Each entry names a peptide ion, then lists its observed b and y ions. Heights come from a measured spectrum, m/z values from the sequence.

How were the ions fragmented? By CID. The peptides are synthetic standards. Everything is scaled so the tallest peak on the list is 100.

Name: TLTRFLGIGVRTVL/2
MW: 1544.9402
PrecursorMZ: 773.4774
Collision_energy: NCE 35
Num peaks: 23
379.250 6 y7^2
464.303 6 y9^2
472.288 26 b4
488.319 14 y4
587.388 14 y5
607.872 66 b11^2
619.356 17 b5
644.409 100 y6
658.396 63 b12^2
666.411 23 y12^2
707.930 83 b13^2
722.954 17 y13^2
732.440 37 b6
757.493 23 y7
789.462 14 b7
814.515 86 y8
902.546 51 b8
927.599 49 y9
959.567 29 b9
1058.636 34 b10
1074.667 69 y10
1214.737 6 b11
1315.784 14 b12

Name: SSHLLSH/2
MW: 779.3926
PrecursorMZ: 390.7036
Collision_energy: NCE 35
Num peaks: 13
156.077 18 y1
175.071 3 b2
243.109 6 y2
303.672 100 y5^2
312.130 9 b3
313.169 2 b6^2
347.188 8 y6^2
356.193 13 y3
425.214 8 b4
469.277 24 y4
538.298 5 b5
606.336 8 y5
625.330 8 b6

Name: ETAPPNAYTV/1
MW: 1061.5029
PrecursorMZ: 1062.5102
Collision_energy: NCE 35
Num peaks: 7
610.283 1 b6
664.330 6 y6
681.320 7 b7
761.383 100 y7
832.420 16 y8
844.384 19 b8
945.431 10 b9